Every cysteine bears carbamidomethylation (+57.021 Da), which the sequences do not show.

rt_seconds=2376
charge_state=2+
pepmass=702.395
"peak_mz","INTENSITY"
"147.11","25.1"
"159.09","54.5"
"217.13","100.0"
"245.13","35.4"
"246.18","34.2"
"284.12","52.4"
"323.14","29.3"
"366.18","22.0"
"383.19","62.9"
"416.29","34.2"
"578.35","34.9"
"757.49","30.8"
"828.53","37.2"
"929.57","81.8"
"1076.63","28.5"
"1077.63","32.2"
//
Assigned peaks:
147.11 → y1
246.18 → y2
416.29 → y4
757.49 → y7
828.53 → y8
929.57 → y9
1076.63 → y10
578.35 → y11-18^2+
217.13 → int(PF-28)
245.13 → int(PF)
1077.63 → y10 iso1
Best match: ETPFTADLIGIVK [very strong, 99%]
Elemental formula: C65H106N14O20
Calculated monoisotopic mass: 1402.7708 Da
Bonds covered: 7 of 12
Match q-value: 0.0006
Precursor neutral mass: 1402.775 Da
Residues whose order the peaks leave open: E1-P3, D7-I9, G10-I11

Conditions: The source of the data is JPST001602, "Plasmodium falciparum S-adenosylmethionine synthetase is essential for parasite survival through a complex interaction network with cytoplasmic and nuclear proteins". Experimental condition: organism: Plasmodium falciparum; strain: NF54; extract: streptavidin pull-down of biotinylated proteins; method: nanoLC-MS/MS Orbitrap Exploris 480 DDA positive mode. The peptides come from proteins digested with trypsin. Note that fragmentation was by HCD.